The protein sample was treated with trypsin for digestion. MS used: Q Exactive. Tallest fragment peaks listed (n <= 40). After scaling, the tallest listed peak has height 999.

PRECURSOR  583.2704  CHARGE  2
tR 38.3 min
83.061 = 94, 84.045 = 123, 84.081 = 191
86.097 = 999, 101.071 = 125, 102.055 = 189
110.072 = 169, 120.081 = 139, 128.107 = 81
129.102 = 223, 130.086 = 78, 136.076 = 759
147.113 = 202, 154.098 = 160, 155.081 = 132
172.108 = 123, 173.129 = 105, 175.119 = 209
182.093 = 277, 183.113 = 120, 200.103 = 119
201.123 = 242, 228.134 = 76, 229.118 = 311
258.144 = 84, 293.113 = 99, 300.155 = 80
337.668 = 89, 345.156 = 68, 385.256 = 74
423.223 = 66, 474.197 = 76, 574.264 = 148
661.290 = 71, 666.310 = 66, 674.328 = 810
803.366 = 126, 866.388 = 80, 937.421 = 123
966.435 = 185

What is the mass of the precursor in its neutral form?
Mass (neutral) 1164.526 Da, computed as (m/z − 1.00728) × 2.

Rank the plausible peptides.
IDAAENEFEK
Posterior probability: 98%
Alternatives: none

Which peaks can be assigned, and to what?
immonium E-H2O 84.045; immonium K-NH3 84.081; immonium L/I 86.097; immonium E 102.055; immonium F 120.081; y1-H2O 129.102; y1-NH3 130.086; y1 147.113; a2 201.123; b2 229.118; y2-H2O 258.144; b3 300.155; y3 423.223; parent-H2O++ 574.264; y5 666.310; y7 866.388; y8 937.421

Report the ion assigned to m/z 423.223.
The peak at m/z 423.223 belongs to y3, i.e. the last 3 residues (FEK), charge 1+.

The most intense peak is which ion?
Identity of m/z 86.097: immonium L/I - the immonium ion of leucine or isoleucine.

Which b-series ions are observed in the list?
b2 and b3.